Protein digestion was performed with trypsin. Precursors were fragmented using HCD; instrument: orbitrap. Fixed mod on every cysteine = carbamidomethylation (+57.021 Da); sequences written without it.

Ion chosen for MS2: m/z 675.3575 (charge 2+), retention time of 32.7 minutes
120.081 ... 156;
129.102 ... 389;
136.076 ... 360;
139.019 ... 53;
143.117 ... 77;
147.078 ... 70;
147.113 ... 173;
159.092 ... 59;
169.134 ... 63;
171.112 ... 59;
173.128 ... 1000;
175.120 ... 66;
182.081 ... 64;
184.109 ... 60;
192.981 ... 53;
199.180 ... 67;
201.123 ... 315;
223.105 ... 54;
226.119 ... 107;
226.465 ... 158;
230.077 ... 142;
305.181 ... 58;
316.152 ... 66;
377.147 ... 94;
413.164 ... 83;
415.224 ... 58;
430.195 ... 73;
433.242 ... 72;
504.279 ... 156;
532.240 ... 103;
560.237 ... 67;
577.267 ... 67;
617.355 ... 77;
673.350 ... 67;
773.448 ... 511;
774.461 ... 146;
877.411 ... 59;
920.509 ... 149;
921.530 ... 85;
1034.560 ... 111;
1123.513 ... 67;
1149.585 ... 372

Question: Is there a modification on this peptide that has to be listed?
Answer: Yes, deamidation on N3.

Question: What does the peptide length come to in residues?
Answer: Residues: 13.

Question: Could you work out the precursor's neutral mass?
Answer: The value is 1348.700 Da, the product of (m/z − 1.00728) and 2.

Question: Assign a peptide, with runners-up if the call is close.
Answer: TVN[Deamidated]NFVGLAQGTK
Confidence: firm, 99%

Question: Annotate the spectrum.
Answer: a2 = 173.128 | y8 = 773.448 | y1-H2O = 129.102 | y11 = 1149.585 | b2 = 201.123 | y1 = 147.113 | imm. F = 120.081 | y5 = 504.279 | y9 = 920.509 | int. N[Deamidated]N = 230.077 | y10 = 1034.560 | int. N[Deamidated]NF = 377.147 | b4-NH3 = 413.164 | y6 = 617.355 | int. GL-CO = 143.117 | b4 = 430.195 | y4 = 433.242 | b5 = 577.267 | b5-NH3 = 560.237 | b3 = 316.152 | int. GL = 171.112 | y3 = 305.181 | y4-H2O = 415.224

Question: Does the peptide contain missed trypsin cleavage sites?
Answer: The peptide contains none.

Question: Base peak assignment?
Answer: For m/z 173.128, the assignment is a2: the first 2 residues (TV), charge 1+, minus CO.

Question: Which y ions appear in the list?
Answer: y1, y3, y4, y5, y6, y8, y9, y10 and y11.